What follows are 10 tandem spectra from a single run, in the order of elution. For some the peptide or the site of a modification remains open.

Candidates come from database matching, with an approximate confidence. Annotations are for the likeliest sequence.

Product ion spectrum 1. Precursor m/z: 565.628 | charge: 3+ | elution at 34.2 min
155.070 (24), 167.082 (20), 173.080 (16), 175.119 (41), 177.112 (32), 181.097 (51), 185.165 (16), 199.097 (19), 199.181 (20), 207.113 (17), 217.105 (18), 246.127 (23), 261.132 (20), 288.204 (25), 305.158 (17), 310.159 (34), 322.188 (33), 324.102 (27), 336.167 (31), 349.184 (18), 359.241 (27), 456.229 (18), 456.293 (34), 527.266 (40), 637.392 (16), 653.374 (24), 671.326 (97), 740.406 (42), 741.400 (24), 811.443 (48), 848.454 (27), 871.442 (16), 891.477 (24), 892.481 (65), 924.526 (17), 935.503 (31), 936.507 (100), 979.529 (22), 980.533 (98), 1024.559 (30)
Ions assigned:
* 175.119 = y1
* 305.158 = y2-NH3
* 322.188 = y2
* 336.167 = y5^2
* 456.229 = b2
* 527.266 = b3
* 671.326 = y5
* 871.442 = y7
* 1024.559 = b8
Rank 1: TK[Biotin]APSISIPHDFR
Confidence: 0.90
Elemental formula: C76H119N21O21S

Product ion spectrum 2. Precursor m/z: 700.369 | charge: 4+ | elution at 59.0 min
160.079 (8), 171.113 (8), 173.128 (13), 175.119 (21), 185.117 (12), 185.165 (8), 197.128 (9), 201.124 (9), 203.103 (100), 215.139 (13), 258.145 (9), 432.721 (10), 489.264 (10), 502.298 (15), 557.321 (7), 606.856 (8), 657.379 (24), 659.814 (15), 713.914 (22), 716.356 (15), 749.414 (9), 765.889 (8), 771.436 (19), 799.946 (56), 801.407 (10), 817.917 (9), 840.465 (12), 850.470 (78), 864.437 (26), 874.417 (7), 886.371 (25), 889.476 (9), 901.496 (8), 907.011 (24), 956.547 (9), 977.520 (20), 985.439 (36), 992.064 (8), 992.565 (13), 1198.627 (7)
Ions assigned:
* 171.113 = internal VA
* 173.128 = internal TV-CO
* 175.119 = y1
* 197.128 = internal LT-H2O
* 201.124 = internal TV
* 215.139 = internal LT
* 258.145 = internal SVA
* 502.298 = y4
* 557.321 = y9^2
* 606.856 = y10^2
* 657.379 = y11^2
* 771.436 = y13^2
* 799.946 = y14^2
* 850.470 = y15^2
* 886.371 = b9
* 889.476 = y25^3
* 907.011 = y16^2
* 956.547 = y17^2
* 985.439 = b10
* 992.064 = y18^2
* 992.565 = y18^2 13C
Rank 1: MTSDGHSVAVLTGDLTVVQRLDVLDR selected as M+1
Confidence: 0.99
Elemental formula: C118H201N35O41S

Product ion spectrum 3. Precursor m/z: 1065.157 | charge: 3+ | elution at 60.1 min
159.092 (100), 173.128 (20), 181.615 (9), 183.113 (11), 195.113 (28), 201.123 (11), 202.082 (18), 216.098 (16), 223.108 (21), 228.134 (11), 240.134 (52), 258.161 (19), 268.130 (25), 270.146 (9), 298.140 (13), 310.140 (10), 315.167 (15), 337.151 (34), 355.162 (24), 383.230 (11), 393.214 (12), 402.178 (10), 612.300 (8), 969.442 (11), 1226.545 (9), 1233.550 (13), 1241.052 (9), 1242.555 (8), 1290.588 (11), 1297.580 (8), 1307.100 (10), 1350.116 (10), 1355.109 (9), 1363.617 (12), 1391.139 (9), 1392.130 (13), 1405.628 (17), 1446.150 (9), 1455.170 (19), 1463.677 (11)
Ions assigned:
* 228.134 = a3
* 969.442 = y11
Rank 1: SAPYPGFN[Deamidated]GHGPANGGQRRMNGGGPSMGPGGPR
Confidence: 0.25
Other candidates: SAPYPGFNGHGPANGGQRRMN[Deamidated]GGGPSMGPGGPR (confidence 0.10); SAPYPGFNGHGPAN[Deamidated]GGQRRMNGGGPSMGPGGPR (confidence 0.10)

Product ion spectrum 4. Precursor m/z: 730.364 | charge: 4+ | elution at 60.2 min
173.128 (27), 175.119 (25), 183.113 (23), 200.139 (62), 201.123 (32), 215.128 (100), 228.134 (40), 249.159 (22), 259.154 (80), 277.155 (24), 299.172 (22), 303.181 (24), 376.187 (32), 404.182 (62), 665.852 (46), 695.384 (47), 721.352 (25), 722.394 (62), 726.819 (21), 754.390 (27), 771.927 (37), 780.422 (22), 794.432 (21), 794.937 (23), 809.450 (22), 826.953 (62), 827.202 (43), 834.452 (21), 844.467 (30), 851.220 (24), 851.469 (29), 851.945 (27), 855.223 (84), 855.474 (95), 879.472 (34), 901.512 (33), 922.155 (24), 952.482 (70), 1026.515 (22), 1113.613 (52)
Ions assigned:
* 175.119 = y1
* 299.172 = b2
* 665.852 = y13^2
* 721.352 = b6
* 722.394 = y14^2
* 771.927 = y15^2
* 851.945 = y16^2
* 952.482 = y19^2
Rank 1: [Carbamidomethyl]-IQSTYAFFGGSC[Carbamidomethyl]VLTAAAAAATFRSHR
Confidence: 0.35

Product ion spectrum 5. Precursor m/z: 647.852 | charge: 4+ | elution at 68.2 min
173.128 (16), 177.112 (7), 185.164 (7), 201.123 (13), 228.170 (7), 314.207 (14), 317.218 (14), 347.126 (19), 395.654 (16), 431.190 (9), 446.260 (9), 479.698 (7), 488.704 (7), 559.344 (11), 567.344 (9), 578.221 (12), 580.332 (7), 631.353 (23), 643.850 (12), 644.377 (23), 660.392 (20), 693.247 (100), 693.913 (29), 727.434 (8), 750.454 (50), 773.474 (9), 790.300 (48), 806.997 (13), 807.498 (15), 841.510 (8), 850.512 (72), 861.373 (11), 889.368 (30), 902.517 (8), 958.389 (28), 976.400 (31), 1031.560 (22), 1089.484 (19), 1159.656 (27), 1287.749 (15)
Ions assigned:
* 643.850 = y13^2
Rank 1: IPYIAIIDGITMGGGVGLSVHGKYR selected as M+1
Confidence: 0.50

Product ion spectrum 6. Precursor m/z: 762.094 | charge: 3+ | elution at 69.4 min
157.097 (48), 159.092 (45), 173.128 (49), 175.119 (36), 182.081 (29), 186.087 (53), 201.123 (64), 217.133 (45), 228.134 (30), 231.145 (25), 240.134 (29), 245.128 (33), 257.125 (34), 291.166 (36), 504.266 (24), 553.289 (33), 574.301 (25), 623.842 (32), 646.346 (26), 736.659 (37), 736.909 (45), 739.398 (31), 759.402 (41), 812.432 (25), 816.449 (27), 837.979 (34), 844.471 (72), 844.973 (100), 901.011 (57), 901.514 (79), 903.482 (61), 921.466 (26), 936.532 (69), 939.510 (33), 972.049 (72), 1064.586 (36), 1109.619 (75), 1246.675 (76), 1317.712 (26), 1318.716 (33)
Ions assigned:
* 157.097 = b2
* 257.125 = internal GQA
* 291.166 = y3
* 623.842 = y12^2
* 739.398 = y7
* 844.471 = y17^2
* 844.973 = y17^2 13C
* 901.011 = y18^2
* 901.514 = y18^2 13C
* 936.532 = y19^2
* 939.510 = y9
* 972.049 = y20^2
* 1064.586 = y22^2
* 1109.619 = y11
* 1246.675 = y12
* 1317.712 = y13
* 1318.716 = y13 13C
Rank 1: GVGQAAISVALAHGLTVFTTVGSK
Confidence: 0.90
Elemental formula: C102H170N28O31

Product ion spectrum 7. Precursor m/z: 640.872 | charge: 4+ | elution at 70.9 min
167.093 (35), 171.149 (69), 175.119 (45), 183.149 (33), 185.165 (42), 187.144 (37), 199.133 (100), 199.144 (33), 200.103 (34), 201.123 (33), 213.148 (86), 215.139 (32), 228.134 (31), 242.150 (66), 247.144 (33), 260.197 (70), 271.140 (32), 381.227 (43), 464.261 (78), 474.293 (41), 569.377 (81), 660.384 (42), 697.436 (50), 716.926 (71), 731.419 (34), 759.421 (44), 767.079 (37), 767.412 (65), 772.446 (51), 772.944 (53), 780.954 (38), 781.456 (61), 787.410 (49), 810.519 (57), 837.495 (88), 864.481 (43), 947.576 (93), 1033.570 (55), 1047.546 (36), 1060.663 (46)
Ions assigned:
* 171.149 = a2
* 175.119 = y1
* 199.144 = b2
* 200.103 = internal GAA
* 228.134 = internal VGA
* 242.150 = internal IQ
* 271.140 = internal NGV
* 474.293 = y8^2
* 569.377 = y5
* 660.384 = y11^2
* 697.436 = y6
* 716.926 = y12^2
* 772.446 = y13-NH3^2
* 772.944 = y13-NH3^2 13C
* 780.954 = y13^2
* 781.456 = y13^2 13C
* 787.410 = b9
* 810.519 = y7
* 837.495 = y14^2
* 947.576 = y8
* 1060.663 = y9
Rank 1: VVGAAAFNGVIQLC[Carbamidomethyl]VIHLQPAIIR selected as M+1
Confidence: 0.99
Elemental formula: C117H195N33O29S

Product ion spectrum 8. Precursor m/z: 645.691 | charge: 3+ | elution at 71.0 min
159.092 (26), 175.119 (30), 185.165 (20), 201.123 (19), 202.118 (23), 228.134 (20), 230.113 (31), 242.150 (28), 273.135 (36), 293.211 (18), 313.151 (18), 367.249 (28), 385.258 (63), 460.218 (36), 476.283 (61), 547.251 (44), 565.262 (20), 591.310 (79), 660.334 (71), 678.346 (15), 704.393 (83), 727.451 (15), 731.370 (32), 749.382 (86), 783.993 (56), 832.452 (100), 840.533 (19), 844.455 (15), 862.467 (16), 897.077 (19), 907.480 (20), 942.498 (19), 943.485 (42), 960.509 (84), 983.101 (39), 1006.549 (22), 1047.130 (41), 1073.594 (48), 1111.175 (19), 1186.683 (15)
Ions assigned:
* 175.119 = y1
* 201.123 = internal SI
* 202.118 = a2
* 230.113 = b2
* 242.150 = internal LQ
* 313.151 = b3-H2O
* 460.218 = b4-H2O
* 476.283 = y4
* 547.251 = b5-H2O
* 565.262 = b5
* 591.310 = y5
* 660.334 = b6-H2O
* 678.346 = b6
* 704.393 = y6
* 731.370 = b7-H2O
* 749.382 = b7
* 832.452 = y7
* 844.455 = b8-H2O
* 862.467 = b8
* 942.498 = y8-H2O
* 943.485 = y8-NH3
* 960.509 = y8
* 1073.594 = y9
* 1186.683 = y10
Rank 1: [Carbamidomethyl]-TATFSIAILQQIDTSIR
Confidence: 0.50

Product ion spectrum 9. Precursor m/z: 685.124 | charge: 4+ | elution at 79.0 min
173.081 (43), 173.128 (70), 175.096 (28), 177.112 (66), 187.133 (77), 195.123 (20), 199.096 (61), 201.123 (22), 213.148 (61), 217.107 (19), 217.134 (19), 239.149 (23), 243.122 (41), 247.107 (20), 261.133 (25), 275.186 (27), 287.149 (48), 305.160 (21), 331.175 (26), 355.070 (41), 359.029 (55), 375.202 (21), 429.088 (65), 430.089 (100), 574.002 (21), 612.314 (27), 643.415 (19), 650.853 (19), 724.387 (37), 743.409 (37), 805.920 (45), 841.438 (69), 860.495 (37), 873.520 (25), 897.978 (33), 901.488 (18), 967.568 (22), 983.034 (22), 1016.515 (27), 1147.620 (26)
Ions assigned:
* 173.128 = a2
* 201.123 = b2
* 650.853 = y12^2
* 724.387 = y13^2
* 805.920 = y14^2
* 841.438 = y15^2
* 897.978 = y16^2
* 901.488 = y8
* 983.034 = y18^2
* 1016.515 = y9
Rank 1: SLPFGTGLGLLAYFGVKN[Deamidated]GYLQGHVK
Confidence: 0.85
Elemental formula: C130H197N31O34

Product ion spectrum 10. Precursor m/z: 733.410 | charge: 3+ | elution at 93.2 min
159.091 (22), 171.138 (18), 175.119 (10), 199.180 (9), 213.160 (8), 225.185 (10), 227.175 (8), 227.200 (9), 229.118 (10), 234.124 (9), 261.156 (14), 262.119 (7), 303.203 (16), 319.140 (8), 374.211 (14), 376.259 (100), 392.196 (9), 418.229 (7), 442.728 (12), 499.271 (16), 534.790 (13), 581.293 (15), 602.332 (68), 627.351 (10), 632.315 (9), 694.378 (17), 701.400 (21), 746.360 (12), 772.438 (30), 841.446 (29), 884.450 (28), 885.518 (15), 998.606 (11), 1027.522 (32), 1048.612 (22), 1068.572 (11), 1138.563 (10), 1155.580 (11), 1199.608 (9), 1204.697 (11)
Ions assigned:
* 261.156 = y2
* 392.196 = y3
* 442.728 = b8^2
* 499.271 = b9^2
* 534.790 = b10^2
* 602.332 = y5
* 701.400 = y6
* 772.438 = y7
* 884.450 = b8
* 885.518 = y8
* 998.606 = y9
* 1068.572 = b10
* 1199.608 = b11
Rank 1: TFKSSAYVIAMLLAVPLMNK selected as M+1
Confidence: 0.99
Elemental formula: C102H169N23O26S2

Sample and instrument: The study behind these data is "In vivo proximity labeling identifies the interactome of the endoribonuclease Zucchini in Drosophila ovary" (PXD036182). Organism: Drosophila melanogaster. Digestion protease: trypsin. Peptides were fragmented with HCD and the spectra were recorded on Orbitrap Eclipse.